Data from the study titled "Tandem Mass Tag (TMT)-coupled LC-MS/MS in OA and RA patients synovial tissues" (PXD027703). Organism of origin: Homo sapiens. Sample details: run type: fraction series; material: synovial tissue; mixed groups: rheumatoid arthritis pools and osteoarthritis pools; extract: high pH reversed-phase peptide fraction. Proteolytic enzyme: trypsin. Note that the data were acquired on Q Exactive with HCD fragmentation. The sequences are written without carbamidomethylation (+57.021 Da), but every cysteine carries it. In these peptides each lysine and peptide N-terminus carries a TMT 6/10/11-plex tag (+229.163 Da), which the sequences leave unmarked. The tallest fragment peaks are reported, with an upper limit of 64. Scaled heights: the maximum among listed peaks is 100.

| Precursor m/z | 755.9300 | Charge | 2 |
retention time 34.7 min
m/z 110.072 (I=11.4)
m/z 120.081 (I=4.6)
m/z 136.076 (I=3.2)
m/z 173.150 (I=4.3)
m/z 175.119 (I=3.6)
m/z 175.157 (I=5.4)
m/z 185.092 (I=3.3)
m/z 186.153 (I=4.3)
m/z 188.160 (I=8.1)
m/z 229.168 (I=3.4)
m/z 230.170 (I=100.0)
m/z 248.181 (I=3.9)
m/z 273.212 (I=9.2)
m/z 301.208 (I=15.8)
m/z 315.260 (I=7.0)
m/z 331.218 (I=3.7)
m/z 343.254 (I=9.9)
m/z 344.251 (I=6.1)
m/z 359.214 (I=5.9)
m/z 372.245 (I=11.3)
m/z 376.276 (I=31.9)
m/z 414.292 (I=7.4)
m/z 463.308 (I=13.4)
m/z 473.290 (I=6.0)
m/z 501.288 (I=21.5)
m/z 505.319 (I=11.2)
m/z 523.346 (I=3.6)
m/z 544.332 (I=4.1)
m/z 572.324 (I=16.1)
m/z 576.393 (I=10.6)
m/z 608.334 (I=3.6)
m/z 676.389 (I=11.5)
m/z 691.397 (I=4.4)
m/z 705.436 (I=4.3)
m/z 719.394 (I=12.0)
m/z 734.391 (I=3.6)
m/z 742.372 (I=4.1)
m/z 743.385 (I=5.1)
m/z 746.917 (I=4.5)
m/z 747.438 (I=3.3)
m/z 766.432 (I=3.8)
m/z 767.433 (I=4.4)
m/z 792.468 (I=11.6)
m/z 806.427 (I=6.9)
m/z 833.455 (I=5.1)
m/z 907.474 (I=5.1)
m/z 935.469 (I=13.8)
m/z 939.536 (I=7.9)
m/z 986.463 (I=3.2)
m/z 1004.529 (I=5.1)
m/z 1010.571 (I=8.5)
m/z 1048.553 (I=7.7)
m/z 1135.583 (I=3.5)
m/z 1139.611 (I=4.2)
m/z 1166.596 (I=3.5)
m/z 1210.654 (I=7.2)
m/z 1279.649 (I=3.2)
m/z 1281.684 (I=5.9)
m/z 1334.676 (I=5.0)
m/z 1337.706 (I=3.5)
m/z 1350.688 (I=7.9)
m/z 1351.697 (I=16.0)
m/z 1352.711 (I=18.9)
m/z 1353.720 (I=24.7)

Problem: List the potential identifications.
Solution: AAEAFSELSK (very high, 99%)

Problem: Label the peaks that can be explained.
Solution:
F immonium	120.081
tag ion	230.170
a1	273.212
b1	301.208
a2	344.251
b2	372.245
y1	376.276
y2	463.308
a3	473.290
b3	501.288
a4	544.332
b4	572.324
y3	576.393
a5	691.397
y4	705.436
b5	719.394
y5	792.468
b6	806.427
a7	907.474
b7	935.469
y6	939.536
y7	1010.571
b8	1048.553
b9	1135.583
y8	1139.611
y9	1210.654

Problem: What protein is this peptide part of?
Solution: Epidermal growth factor receptor kinase substrate 8 (EPS8, Q12929), residues 290 to 299.

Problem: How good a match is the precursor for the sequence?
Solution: Taking 755.9295 as the calculated m/z, the error equals +0.7 ppm.

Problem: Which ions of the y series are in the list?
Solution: y1, y2, y3, y4, y5, y6, y7, y8 and y9.

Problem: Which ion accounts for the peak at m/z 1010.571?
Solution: The ion observed at m/z 1010.571 is y7. It represents the last 7 residues (AFSELSK), charge 1+.